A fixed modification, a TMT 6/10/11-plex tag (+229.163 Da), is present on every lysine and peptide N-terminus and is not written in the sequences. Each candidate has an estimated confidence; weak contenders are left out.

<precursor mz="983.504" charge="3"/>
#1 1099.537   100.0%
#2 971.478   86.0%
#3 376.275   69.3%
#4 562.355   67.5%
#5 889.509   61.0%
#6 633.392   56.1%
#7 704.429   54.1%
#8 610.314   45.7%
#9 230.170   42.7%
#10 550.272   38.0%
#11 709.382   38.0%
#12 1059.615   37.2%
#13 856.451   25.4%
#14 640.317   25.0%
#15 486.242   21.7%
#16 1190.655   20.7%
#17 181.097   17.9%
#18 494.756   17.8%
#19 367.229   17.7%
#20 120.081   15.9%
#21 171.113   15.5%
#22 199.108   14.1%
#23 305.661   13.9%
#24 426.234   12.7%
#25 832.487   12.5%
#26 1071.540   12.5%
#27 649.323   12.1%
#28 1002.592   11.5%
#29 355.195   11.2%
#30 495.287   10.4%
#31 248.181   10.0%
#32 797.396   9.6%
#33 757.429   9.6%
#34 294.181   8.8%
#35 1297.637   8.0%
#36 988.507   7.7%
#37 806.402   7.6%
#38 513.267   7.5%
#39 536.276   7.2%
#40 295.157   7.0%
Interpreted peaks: 376.275 [y1 +K], 562.355 [y2 +W], 633.392 [y3 +A], 704.429 [y4 +A], 832.487 [y5 +Q], 889.509 [y6 +G], 1002.592 [y7 +L], 1059.615 [y8 +G], 1190.655 [y9 +M], 367.229 [b1 +H], 495.287 [b2 +Q], 610.314 [b3 +D], 305.661 [b3 2+], 709.382 [b4 +V], 355.195 [b4 2+], 856.451 [b5 +F], 971.478 [b6 +D], 486.242 [b6 2+], 1099.537 [b7 +Q], 550.272 [b7 2+], 1297.637 [b9 +PT], 649.323 [b9 2+], 806.402 [b12 2+ +LNS], 640.317 [b9-H2O 2+], 797.396 [b12-H2O 2+], 1071.540 [a7], 171.113 [internal GL], 181.097 [internal PT-H2O], 199.108 [internal PT], 426.234 [internal PTLN], 513.267 [internal PTLNS], 120.081 [Imm-F], 230.170 [tag ion]
First choice: HQDVFDQPTLNSFMGLGQAAWK
ID confidence: high
Molecular formula: C128[13C]8H204N32[15N]2O37S | Calculated monoisotopic mass: 2947.5056 Da | Explained intensity: 94% | Protein match: Fumarylacetoacetase (FAH, A0A9L0TDU3) | Observed mass: 2947.490 Da | Order taken from the database: P8-T9, L10-S12

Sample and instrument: Material from Equus caballus was analysed. The study asks which molecular changes drive myofibrillar myopathy (MFM) in Warmblood horses. Gluteus medius biopsies from 5 MFM and 4 control Warmblood horses were profiled by TMT10 quantitative proteomics alongside a separate mRNA-seq dataset. The protease here was trypsin. Instrument of acquisition: Q Exactive HF.